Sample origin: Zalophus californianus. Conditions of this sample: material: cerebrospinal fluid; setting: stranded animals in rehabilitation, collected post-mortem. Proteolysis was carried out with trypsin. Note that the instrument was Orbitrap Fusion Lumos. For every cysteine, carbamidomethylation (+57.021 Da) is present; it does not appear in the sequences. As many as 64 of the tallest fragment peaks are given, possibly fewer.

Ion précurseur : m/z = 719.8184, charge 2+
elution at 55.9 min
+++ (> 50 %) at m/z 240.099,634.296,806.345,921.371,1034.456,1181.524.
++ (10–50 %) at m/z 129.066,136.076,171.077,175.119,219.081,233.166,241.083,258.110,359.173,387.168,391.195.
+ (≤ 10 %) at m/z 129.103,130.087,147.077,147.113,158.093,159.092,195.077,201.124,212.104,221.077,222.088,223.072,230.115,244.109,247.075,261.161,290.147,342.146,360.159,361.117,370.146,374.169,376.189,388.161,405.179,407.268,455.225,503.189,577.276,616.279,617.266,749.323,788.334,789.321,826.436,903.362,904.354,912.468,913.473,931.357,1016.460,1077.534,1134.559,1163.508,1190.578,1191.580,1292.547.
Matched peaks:
175.119: y1 +R
290.147: y2 +D
391.195: y3 +T
577.276: y4 +W
634.296: y5 +G
749.323: y6 +D
806.345: y7 +G
921.371: y8 +D
1034.456: y9 +L
1181.524: y10 +F
258.110: b2 +EQ
405.179: b3 +F
158.093: y1-NH3
374.169: y3-NH3
616.279: y5-H2O
617.266: y5-NH3
788.334: y7-H2O
789.321: y7-NH3
903.362: y8-H2O
904.354: y8-NH3
1163.508: y10-H2O
1292.547: y11-NH3
240.099: b2-H2O
241.083: b2-NH3
387.168: b3-H2O
230.115: a2
233.166: FL-CO internal
244.109: GW internal
261.161: FL internal
376.189: FLD internal
159.092: Imm-W
Likeliest peptide: EQFLDGDGWTDR
Assignment confidence: almost certain, 99%
Not ruled out: n/a
Calculated mass: 1437.6161 Da
Precursor mass error: +4.3 ppm
Bond coverage: 10 of 11
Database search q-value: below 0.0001
Neutral mass: 1437.622 Da
Order not shown by the fragments: E1-Q2